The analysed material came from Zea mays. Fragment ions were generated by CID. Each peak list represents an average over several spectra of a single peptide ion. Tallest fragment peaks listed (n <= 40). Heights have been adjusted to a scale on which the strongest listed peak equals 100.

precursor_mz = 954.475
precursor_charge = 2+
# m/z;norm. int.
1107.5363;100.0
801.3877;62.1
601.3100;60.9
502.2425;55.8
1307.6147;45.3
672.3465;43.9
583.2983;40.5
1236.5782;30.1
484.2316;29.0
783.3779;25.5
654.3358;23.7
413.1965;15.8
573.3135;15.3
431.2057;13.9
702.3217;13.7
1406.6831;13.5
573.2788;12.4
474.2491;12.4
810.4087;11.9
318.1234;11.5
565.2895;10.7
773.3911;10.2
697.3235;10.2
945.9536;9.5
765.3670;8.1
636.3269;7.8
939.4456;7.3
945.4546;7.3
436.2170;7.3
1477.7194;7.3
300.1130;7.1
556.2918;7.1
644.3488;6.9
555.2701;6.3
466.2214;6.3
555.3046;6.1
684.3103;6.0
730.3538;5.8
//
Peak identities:
300.1130 b3-H2O
318.1234 b3
413.1965 b4-H2O
431.2057 b4
436.2170 y4
474.2491 a5
484.2316 b5-H2O
502.2425 b5
573.3135 a6
601.3100 b6
644.3488 a7
672.3465 b7
697.3235 y6
730.3538 y14-H2O++
773.3911 a8
783.3779 b8-H2O
801.3877 b8
810.4087 y7
939.4456 y8
945.4546 parent-H2O++
945.9536 parent-NH3++
1107.5363 y10
1236.5782 y11
1307.6147 y12
1406.6831 y13
1477.7194 y14
Interpretation: TESLAVAEPAELNFTGMK (very strong, 99%)
Elemental formula: C83H134N20O29S
Intensity explained: 81%
Bond coverage: 10 of 17